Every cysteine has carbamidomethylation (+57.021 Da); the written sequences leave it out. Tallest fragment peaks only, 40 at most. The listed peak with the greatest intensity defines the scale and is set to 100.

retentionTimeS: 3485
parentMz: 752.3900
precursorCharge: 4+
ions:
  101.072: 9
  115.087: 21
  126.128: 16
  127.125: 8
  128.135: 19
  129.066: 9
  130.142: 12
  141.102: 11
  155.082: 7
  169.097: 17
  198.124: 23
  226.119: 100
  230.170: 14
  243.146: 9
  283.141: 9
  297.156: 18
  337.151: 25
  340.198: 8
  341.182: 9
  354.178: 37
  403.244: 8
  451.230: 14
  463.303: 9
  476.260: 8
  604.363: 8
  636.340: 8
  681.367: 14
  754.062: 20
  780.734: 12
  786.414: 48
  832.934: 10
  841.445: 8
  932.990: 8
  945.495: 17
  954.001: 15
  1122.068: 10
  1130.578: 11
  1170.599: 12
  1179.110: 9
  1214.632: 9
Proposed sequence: PQQPQAPPAGQPQGPPRPPQ(+0.98)GGRPSRPPQ
How sure: 0.85
Mass error: -0.8 ppm
Share of listed intensity explained: 76%
Cleavages seen: 11 of 28
Residues the ladder does not order: P1-Q2, P8-Q11, P12-Q13, G14-Q20, G21-R23, P24-R26, P27-Q29
Interpreted peaks:
b2: 226.12
y23(3+): 786.41
b3: 354.18
b3-NH3: 337.15
a2: 198.12
y22(3+): 754.06
int PQA: 297.16
int AP: 169.10
y18-NH3(2+): 945.50
y18(2+): 954.00
b4: 451.23
y6: 681.37
y23-NH3(2+): 1170.60
y22(2+): 1130.58
int AP-CO: 141.10
y22-NH3(2+): 1122.07
y16-NH3(2+): 832.93
y23(2+): 1179.11
immonium Q: 101.07
y3: 341.18
int GQP: 283.14
y24(2+): 1214.63
y1-H2O: 129.07
y18(3+): 636.34
y9(2+): 476.26
y16(2+): 841.45
int GP: 155.08

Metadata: Species: Homo sapiens. Conditions of this sample: material: induced sputum supernatant. Peptides were fragmented with HCD.